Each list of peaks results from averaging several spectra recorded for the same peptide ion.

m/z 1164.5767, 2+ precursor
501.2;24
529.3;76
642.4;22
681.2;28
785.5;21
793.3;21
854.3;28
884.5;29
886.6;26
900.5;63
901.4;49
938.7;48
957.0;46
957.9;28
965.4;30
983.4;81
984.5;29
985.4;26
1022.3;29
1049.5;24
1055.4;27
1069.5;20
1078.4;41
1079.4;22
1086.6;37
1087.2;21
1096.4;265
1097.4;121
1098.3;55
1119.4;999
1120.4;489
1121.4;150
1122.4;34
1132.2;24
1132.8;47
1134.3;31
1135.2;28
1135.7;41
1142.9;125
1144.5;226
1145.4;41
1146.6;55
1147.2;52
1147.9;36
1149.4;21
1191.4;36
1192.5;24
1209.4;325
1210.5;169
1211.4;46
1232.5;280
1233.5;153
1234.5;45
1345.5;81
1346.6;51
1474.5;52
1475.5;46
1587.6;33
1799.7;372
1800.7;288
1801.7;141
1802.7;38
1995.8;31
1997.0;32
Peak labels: 793.3 y(7), 1022.3 y(10), 1119.4 y(11), 1232.5 y(12), 1345.5 y(13), 1474.5 y(14), 1587.6 y(15), 1799.7 y(17), 900.5 y(17)++, 957.0 y(18)++, 529.3 b(5), 854.3 b(8), 983.4 b(9), 1096.4 b(10), 1209.4 b(11), 1995.8 b(19), 1078.4 b(10)-H2O, 1191.4 b(11)-H2O, 501.2 a(5), 984.5 b(9) 13C, 1079.4 b(10)-H2O 13C, 1097.4 b(10) 13C, 1120.4 y(11) 13C, 1192.5 b(11)-H2O 13C, 1210.5 b(11) 13C, 1233.5 y(12) 13C, 1346.6 y(13) 13C, 1475.5 y(14) 13C, 1800.7 y(17) 13C, 1997.0 b(19) 13C
Call: AC[Carbamidomethyl]ALLPDLEILPGGDM[Oxidation]AEIGEK - high, 99%
Modifications: carbamidomethylation on C2 and oxidation on M16; Calculated monoisotopic mass: 2327.1389 Da; Cleavages seen: 10 of 21; Source protein: ATP-binding cassette sub-family C member 2 (Abcc2, Q63120); Protein positions: 732-753; Protein's organism: Rattus norvegicus; Residues whose order the peaks leave open: A1-L4, P6-D7, G13-D15, M16-I19, G20-K22

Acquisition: The sample was sourced from Rattus norvegicus. Which fragmentation method? CID. Low-resolution MS/MS; allow 0.5 m/z on fragment masses.